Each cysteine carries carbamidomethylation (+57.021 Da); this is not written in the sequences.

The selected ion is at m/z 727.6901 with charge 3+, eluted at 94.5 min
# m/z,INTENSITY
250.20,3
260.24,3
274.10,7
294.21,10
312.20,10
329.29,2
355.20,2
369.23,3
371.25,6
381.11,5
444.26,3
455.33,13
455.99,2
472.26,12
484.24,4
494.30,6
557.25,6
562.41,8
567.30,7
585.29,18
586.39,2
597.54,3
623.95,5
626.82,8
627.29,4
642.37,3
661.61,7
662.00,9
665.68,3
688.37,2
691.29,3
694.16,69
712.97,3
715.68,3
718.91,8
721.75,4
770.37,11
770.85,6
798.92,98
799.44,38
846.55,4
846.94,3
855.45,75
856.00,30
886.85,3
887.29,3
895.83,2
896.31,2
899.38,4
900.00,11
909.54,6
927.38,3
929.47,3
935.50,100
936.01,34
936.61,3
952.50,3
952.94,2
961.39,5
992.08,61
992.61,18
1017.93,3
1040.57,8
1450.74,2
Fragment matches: 260.24 [y2]; 294.21 [b3-H2O]; 312.20 [b3]; 455.33 [y7++ or y11-H2O+++]; 472.26 [b4]; 562.41 [y9++]; 567.30 [b5-H2O]; 585.29 [b5]; 586.39 [b5 M+1]; 626.82 [y10++]; 642.37 [b6]; 662.00 [y17+++]; 691.29 [y11++]; 694.16 [y18+++]; 770.37 [y13++]; 798.92 [y14++]; 855.45 [y15++]; 909.54 [y7]; 929.47 [b9]; 935.50 [y16++]; 961.39 [b17++]; 992.08 [y17++]; 1017.93 [b18++]
Top hit: TPLCIGSAEEVDRFNTMLK, secure, 99%
Modifications: only the fixed ones | Chemical formula: C93H153N25O31S2 | Bond coverage: 12 of 18 | Species: Prymnesium parvum

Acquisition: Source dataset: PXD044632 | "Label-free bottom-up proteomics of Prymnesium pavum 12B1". The sample material stems from Prymnesium parvum. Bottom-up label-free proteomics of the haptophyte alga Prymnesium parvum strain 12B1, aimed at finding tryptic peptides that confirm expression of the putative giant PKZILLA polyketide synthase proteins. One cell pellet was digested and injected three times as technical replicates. Sample conditions: strain: 12B1; material: lyophilized cell pellet; extract: tryptic peptides (urea/SDS lysate). Digestion protease: trypsin. Instrument used: Orbitrap Fusion. Fragmentation used: CID. Fragment tolerance: 0.5 m/z.